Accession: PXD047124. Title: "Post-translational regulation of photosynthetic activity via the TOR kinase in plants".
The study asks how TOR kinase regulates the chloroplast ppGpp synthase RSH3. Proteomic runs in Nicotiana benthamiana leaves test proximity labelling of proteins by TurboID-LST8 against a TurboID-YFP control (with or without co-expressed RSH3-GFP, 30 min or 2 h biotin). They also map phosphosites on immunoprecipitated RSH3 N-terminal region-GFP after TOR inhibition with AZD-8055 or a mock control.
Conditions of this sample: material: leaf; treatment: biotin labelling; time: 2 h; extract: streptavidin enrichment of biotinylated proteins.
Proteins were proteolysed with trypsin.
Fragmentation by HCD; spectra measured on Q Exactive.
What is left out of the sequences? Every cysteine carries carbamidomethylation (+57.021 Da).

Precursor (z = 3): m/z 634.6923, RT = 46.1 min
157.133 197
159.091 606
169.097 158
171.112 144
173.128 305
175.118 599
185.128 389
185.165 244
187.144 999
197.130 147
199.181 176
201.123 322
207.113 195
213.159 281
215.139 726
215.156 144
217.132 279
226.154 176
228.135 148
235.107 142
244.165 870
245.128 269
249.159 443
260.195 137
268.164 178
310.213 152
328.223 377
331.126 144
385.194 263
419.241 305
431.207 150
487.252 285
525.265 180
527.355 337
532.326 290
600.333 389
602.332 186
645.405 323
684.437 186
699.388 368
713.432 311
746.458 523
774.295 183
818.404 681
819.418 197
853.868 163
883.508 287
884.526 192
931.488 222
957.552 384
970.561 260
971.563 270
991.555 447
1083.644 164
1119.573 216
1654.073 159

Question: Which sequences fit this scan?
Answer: {"TLLVLSGVTSLSMLQDPK": "very high, 99%"}

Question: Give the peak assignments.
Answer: a2 = 187.144 | b2-H2O = 197.130 | b2 = 215.139 | y2-H2O = 226.154 | y2 = 244.165 | b3-H2O = 310.213 | b3 = 328.223 | y4 = 487.252 | y5 = 600.333 | b7 = 684.437 | y7 = 818.404 | y8 = 931.488 | b10 = 971.563 | y10 = 1119.573